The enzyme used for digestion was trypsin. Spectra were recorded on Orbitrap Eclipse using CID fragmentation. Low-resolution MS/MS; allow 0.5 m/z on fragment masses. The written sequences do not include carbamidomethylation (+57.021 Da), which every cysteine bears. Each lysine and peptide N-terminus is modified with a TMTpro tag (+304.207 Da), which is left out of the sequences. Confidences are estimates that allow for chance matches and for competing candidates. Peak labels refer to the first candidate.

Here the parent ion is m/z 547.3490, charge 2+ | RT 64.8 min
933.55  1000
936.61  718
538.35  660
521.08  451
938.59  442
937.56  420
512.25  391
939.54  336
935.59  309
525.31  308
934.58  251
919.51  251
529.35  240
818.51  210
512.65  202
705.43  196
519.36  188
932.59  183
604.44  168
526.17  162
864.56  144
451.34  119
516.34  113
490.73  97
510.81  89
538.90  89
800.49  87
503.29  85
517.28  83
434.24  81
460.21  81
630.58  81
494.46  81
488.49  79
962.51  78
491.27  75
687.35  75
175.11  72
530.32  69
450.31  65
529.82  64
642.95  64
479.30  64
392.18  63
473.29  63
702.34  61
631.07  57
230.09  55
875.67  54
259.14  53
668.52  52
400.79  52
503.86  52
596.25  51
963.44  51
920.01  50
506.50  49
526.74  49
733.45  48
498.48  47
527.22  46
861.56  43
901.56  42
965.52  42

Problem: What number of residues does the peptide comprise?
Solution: It contains 7 residues.

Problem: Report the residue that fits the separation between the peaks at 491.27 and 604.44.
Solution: The residue matching the gap of 113.17 is leucine or isoleucine (L/I), residue mass 113.08.

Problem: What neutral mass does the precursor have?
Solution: 1092.683 Da = 2 × (m/z − 1.00728).

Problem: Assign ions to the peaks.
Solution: 538.35: p-H2O^2 | 919.51: b6 | 818.51: b5 | 705.43: b4 | 604.44: b3 | 800.49: b5-H2O | 491.27: b2 | 687.35: b4-H2O | 175.11: y1 | 392.18: b1 | 702.34: y6 | 259.14: y2-NH3 | 901.56: b6-H2O

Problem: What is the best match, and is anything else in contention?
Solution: SVLTLTR
Certainty: 0.99